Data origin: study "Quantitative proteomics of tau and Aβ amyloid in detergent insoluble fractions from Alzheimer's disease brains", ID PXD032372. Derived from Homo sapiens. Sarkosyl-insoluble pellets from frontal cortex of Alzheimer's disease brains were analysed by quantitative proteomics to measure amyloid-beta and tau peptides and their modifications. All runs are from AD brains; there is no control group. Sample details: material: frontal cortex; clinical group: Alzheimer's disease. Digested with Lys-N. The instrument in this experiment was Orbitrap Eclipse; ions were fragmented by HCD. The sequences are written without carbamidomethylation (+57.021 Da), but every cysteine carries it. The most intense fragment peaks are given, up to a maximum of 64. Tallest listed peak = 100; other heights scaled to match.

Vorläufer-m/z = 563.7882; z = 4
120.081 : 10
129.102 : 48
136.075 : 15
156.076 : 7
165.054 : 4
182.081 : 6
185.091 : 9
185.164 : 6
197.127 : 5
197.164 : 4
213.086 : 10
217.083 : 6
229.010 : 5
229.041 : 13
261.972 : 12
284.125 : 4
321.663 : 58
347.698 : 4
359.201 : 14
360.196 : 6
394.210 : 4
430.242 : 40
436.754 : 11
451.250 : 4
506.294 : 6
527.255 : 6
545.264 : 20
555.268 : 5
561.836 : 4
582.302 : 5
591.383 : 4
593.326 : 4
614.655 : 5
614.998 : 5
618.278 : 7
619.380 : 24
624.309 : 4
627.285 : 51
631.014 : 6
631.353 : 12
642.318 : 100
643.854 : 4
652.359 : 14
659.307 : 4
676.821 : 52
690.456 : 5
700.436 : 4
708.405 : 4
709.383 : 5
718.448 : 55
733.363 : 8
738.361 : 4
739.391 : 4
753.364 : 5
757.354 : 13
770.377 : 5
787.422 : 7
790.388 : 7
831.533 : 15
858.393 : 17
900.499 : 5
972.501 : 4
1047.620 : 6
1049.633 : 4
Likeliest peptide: KVKEGMNIVEAMERFGSRNG [0.90]
Modified residues: none
Molecular formula: C94H158N30O30S2
Share of listed intensity explained: 20%
Bond coverage: 5 of 19
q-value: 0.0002
Source protein: Peptidyl-prolyl cis-trans isomerase A (PPIA, P62937)
Taxon: Homo sapiens
Residues the ladder does not order: K1-M6, E10-A11, M12-G20
Fragment assignments: 527.255: y9^2+, 627.285: y11^2+, 676.821: y12^2+, 733.363: y13^2+, 790.388: y14^2+, 787.422: b7, 394.210: b7^2+, 900.499: b8, 618.278: y11-H2O^2+, 770.377: b7-NH3, 120.081: imm(F)
Likely co-fragmented peptide: KLYTLVLTDPDAPSR, 3+, precursor 563.65. Ions: 359.201: y3, 430.242: y4, 506.294: b4, 545.264: y5, 619.380: b5, 642.318: y6, 718.448: b6, 831.533: b7, 858.393: y8